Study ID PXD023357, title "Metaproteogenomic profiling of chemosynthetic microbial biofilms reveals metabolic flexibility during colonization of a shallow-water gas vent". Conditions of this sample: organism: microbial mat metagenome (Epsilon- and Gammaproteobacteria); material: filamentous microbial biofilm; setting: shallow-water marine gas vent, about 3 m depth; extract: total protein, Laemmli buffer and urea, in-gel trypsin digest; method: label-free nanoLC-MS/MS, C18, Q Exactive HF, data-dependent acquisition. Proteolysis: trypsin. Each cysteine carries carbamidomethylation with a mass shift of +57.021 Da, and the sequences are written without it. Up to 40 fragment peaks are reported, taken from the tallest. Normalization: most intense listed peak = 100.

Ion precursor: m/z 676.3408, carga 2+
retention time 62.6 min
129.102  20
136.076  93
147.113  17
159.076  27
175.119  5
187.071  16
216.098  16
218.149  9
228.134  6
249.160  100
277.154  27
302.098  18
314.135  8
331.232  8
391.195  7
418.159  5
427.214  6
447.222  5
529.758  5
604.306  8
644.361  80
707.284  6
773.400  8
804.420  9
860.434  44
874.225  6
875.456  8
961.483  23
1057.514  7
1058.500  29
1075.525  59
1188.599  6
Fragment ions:
147.113 → y1 +K
218.149 → y2 +A
331.232 → y3 +L
644.361 → y6 +PSE
773.400 → y7 +E
860.434 → y8 +S
961.483 → y9 +T
1075.525 → y10 +N
1188.599 → y11 +L
277.154 → b2 +YL
391.195 → b3 +N
129.102 → y1-H2O
1057.514 → y10-H2O
1058.500 → y10-NH3
529.758 → y10-NH3++
249.160 → a2
216.098 → int. NT
228.134 → int. LN
314.135 → int. SEP
427.214 → int. PSEL
136.076 → imm Y
ID: YLNTSEPSELAK
Chance of being right: 99%
Modified residues: none; Precursor mass error: +0.2 ppm; Matched intensity: 84%; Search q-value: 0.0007; Neutral mass: 1350.667 Da; Order taken from the database: P7-E9